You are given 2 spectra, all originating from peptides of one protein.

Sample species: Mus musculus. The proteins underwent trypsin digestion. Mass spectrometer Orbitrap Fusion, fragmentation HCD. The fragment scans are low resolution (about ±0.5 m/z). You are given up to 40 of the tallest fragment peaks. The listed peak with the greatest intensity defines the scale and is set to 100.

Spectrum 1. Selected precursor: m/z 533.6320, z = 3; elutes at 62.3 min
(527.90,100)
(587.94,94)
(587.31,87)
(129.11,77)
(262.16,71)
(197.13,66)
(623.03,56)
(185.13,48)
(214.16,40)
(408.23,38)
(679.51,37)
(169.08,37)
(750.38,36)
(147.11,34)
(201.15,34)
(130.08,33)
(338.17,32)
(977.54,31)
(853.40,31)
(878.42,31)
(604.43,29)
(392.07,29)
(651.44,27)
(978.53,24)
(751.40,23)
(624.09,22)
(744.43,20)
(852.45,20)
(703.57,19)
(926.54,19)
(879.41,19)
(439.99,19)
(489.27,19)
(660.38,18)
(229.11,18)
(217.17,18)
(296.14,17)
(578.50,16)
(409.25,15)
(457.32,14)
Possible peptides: {"QILAPVVKEIMDDK": "high, 99%"}
Identified fragments:
| m/z | ion |
|---|---|
| 129.11 | y1-H2O |
| 147.11 | y1 |
| 214.16 | a2 |
| 262.16 | y2 |
| 338.17 | b3-NH3 |
| 392.07 | y10³⁺ |
| 408.23 | b4-H2O |
| 439.99 | y7²⁺ |
| 489.27 | y8²⁺ |
| 527.90 | p-H2O³⁺ |
| 578.50 | y10-H2O²⁺ |
| 587.31 | y10²⁺ |
| 604.43 | b6-H2O |
| 623.03 | y11²⁺ |
| 660.38 | b12-H2O²⁺ |
| 679.51 | y12²⁺ |
| 750.38 | y6 |
| 878.42 | y7 |
| 879.41 | y7+i |
| 977.54 | y8 |

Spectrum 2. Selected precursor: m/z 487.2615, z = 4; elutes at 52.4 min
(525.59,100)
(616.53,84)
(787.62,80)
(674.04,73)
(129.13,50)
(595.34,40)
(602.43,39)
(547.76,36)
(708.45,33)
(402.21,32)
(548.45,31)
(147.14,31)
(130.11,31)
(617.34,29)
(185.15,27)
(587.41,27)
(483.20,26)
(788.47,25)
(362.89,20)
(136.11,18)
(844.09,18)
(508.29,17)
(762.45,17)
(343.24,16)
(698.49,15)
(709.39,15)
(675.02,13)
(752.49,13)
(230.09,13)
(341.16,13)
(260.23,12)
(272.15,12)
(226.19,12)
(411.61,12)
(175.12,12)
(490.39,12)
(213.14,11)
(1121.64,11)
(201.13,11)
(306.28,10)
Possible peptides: {"DRLQYFRDHINDIIK": "high, 99%"}
Identified fragments:
| m/z | ion |
|---|---|
| 129.13 | y1-H2O |
| 136.11 | immonium Y |
| 147.14 | y1 |
| 260.23 | y2 |
| 272.15 | b2 |
| 490.39 | b7²⁺ |
| 525.59 | b12³⁺ |
| 547.76 | b8²⁺ |
| 602.43 | y5 |
| 616.53 | b9²⁺ |
| 698.49 | y6-NH3 |
| 787.62 | b12²⁺ |
| 844.09 | b13²⁺ |

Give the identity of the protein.
Ras GTPase-activating-like protein IQGAP1 (Iqgap1, Q9JKF1).